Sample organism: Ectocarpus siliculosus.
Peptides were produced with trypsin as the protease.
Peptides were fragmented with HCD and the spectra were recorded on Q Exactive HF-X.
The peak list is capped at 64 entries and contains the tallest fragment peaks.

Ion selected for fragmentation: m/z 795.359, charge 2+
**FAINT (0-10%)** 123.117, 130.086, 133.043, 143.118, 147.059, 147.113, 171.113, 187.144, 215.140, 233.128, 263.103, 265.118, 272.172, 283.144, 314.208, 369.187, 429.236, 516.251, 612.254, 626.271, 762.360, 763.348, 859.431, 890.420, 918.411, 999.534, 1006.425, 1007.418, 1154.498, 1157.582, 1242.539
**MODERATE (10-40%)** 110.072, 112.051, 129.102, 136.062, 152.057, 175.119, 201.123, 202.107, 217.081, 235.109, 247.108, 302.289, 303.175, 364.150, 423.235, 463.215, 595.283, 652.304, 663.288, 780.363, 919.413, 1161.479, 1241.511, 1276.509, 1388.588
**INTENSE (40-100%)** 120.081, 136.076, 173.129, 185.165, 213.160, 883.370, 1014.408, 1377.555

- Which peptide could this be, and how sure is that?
  VITDFMCQGGDFTR, probability 99%

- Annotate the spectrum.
  120.081 → imm F
175.119 → y1
185.165 → a2
187.144 → int. IT-CO
213.160 → b2
215.140 → int. IT
217.081 → int. TD
235.109 → int. DF-CO
263.103 → int. DF
314.208 → b3
364.150 → int. TDF
423.235 → y3
429.236 → b4
595.283 → y5
652.304 → y6
762.360 → y7-H2O
780.363 → y7
883.370 → y8
1014.408 → y9
1161.479 → y10
1276.509 → y11
1377.555 → y12

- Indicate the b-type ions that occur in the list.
  b2, b3 and b4.

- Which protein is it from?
  Peptidyl-prolyl cis-trans isomerase (Esi_0014_0052, D8LET8), residues 63 to 76.

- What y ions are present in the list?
  y1, y3, y5, y6, y7, y8, y9, y10, y11 and y12.

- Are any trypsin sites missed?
  Missed cleavages: none.